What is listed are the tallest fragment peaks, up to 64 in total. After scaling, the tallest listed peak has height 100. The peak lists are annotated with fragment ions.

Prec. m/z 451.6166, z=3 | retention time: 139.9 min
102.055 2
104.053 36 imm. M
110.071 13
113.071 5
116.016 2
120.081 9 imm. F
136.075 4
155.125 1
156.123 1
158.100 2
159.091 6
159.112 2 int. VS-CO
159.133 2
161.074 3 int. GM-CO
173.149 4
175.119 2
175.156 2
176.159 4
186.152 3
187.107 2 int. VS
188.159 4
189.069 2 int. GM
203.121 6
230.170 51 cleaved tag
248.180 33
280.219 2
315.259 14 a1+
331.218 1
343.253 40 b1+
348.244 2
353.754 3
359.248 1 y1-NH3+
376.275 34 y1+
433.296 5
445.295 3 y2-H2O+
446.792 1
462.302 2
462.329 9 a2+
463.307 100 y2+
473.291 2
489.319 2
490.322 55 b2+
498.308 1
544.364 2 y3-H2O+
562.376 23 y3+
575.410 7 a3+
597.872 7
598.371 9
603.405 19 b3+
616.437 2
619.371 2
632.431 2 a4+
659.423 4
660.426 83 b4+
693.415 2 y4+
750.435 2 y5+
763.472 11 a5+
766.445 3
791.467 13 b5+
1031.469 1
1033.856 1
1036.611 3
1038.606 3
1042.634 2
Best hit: [+229.1629]-LFIGMVSK[+229.1629]
Estimated probability: 99%
Close rivals: none
Molecular formula: C58[13C]8H111N11[15N]2O14S
Explained intensity: 78%
Cleavages seen: 7 of 7
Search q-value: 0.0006
Order not fixed by the main ion series: none

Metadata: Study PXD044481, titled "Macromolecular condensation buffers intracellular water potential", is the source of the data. In terms of species, the sample is from Mus musculus. Sample conditions: material: primary lung fibroblasts; tmt channels: control, hypoosmotic, hyperosmotic, low temperature, high temperature (duplicates) mixed in one run. Enzyme used for proteolysis: trypsin. Instrument and fragmentation method: Q Exactive, HCD.